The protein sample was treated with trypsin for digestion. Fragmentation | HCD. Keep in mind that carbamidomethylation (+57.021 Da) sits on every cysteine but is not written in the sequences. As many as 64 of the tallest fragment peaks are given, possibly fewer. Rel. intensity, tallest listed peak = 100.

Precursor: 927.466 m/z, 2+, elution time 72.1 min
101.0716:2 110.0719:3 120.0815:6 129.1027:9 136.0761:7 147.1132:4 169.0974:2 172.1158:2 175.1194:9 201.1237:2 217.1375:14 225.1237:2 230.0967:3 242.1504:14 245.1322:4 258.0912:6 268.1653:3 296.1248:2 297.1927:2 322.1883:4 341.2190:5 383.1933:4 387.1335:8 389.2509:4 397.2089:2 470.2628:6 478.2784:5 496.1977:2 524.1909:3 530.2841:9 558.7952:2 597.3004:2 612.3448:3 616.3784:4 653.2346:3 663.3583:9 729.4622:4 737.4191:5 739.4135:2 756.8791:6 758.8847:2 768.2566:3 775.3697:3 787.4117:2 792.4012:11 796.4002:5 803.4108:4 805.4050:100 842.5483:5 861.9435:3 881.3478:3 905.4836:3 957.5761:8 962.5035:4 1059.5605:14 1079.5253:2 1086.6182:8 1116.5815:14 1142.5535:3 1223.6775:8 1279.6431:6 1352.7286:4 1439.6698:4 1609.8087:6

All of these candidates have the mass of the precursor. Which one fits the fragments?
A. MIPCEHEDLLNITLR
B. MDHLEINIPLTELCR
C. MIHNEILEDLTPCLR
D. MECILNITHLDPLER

A, i.e. MIPCEHEDLLNITLR.

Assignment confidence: high, 99%
Ions assigned: y13++ = 805.4050 | a2 = 217.1375 | y1 = 175.1194 | y10 = 1223.6775 | PCE internal = 387.1335 | y9 = 1086.6182 | y8 = 957.5761 | PC internal = 258.0912 | y13 = 1609.8087 | y12++ = 756.8791 | y7 = 842.5483 | LLN internal = 341.2190 | y13-H2O++ = 796.4002 | y5 = 616.3784 | y11 = 1352.7286 | y3 = 389.2509 | y6 = 729.4622 | b2 = 245.1322 | y14++ = 861.9435 | imm. H = 110.0719 | y10++ = 612.3448 | PCEH internal = 524.1909 | PCEHE internal = 653.2346 | PC-CO internal = 230.0967